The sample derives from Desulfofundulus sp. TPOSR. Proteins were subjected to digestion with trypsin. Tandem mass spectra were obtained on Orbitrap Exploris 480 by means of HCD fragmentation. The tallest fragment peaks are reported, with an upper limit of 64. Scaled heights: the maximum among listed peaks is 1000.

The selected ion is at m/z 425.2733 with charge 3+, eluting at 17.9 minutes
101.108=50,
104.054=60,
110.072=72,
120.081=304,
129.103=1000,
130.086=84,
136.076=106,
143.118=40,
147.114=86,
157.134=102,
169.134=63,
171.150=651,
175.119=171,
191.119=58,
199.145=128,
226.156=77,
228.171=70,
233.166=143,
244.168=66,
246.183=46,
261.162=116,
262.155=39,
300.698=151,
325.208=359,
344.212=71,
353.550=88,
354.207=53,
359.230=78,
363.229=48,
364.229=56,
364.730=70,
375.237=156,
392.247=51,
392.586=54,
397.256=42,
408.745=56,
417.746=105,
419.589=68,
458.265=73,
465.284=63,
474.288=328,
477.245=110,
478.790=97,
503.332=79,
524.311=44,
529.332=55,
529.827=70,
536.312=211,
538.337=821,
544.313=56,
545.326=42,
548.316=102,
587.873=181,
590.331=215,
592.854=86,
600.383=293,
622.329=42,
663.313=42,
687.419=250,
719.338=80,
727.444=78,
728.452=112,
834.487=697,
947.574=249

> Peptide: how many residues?
Number of residues: 11.

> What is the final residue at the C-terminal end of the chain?
The residue is arginine (R).

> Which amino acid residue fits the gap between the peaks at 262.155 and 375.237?
Taking the difference yields 113.082, in agreement with leucine or isoleucine (L/I), residue mass 113.084.

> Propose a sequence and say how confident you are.
VVKIFSPKLSR (99%)

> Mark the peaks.
y1 = 175.119 | y2 = 262.155 | y3 = 375.237 | y4 = 503.332 | y5 = 600.383 | y5²⁺ = 300.698 | y6 = 687.419 | y6²⁺ = 344.212 | y7 = 834.487 | y7²⁺ = 417.746 | y8 = 947.574 | y8²⁺ = 474.288 | y9²⁺ = 538.337 | y9³⁺ = 359.230 | y10²⁺ = 587.873 | b2 = 199.145 | y7-H2O²⁺ = 408.745 | y8-H2O²⁺ = 465.284 | y9-H2O²⁺ = 529.332 | y9-NH3²⁺ = 529.827 | a2 = 171.150 | int(PK) = 226.156 | int(VK) = 228.171 | int(IF-CO) = 233.166 | int(IF) = 261.162 | immonium K = 101.108 | immonium F = 120.081